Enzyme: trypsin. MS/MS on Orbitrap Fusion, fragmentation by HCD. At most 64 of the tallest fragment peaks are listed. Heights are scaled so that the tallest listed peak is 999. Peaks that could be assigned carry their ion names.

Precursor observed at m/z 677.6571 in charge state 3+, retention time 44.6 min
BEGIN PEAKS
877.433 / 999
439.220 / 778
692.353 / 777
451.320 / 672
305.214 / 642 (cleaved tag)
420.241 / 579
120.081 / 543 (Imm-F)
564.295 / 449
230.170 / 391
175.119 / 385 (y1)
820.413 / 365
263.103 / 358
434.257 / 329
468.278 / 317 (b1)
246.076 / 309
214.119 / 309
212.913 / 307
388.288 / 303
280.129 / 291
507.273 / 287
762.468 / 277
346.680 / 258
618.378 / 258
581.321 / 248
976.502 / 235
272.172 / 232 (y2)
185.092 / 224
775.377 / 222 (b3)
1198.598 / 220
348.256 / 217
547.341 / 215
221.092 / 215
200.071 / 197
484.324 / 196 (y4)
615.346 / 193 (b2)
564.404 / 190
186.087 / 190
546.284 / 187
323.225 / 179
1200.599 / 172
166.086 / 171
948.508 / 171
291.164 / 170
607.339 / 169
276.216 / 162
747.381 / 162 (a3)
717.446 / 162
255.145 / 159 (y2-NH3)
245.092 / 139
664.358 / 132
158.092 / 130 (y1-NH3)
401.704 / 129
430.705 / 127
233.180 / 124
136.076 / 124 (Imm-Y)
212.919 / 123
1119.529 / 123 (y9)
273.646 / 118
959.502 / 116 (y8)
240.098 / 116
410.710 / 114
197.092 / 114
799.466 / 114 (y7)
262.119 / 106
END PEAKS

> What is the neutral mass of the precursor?
Mass (neutral) 2029.949 Da, computed as (m/z − 1.00728) × 3.

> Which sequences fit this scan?
- (tmtpro)-YFC(cam)HC(cam)C(cam)SVEIVPR (prob. 0.99)